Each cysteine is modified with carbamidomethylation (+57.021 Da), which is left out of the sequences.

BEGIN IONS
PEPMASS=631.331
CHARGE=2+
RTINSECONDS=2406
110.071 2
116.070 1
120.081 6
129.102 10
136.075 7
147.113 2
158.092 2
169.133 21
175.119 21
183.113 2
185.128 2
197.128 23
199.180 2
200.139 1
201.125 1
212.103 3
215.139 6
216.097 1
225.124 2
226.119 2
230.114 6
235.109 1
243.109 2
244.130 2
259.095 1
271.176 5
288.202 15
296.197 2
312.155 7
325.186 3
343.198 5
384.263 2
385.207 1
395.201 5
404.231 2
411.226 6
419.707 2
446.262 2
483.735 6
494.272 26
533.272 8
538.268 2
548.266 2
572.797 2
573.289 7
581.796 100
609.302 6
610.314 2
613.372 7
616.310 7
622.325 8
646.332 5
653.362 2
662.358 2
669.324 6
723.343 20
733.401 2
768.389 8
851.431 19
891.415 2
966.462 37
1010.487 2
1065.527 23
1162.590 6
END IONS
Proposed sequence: VPVDKNDVGYR
Confidence in the match: 99%
Not ruled out: nothing close
Elemental formula: C55H88N16O18
Theoretical neutral mass: 1260.6463 Da
Share of listed intensity explained: 75%
Cleavages seen: 9 of 10
Protein: Histone PARylation factor 1 (HPF1, Q9NWY4)
Location: 229-239
Protein's organism: Homo sapiens
Neutral mass: 1260.647 Da
Interpreted peaks:
136.08 → Imm-Y
158.09 → y1-NH3+
169.13 → a2+
175.12 → y1+
197.13 → b2+
244.13 → DK internal
296.20 → b3+
312.16 → PVD internal
343.20 → VDK internal
395.20 → y3+
411.23 → b4+
483.74 → y8++
494.27 → y4+
533.27 → y9++
581.80 → y10++
609.30 → y5+
622.33 → precursor-H2O++
653.36 → b6+
669.32 → PVDKND internal
723.34 → y6+
768.39 → b7+
851.43 → y7+
966.46 → y8+
1065.53 → y9+
1162.59 → y10+

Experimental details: Taxon: Homo sapiens. Fragmentation mode: HCD.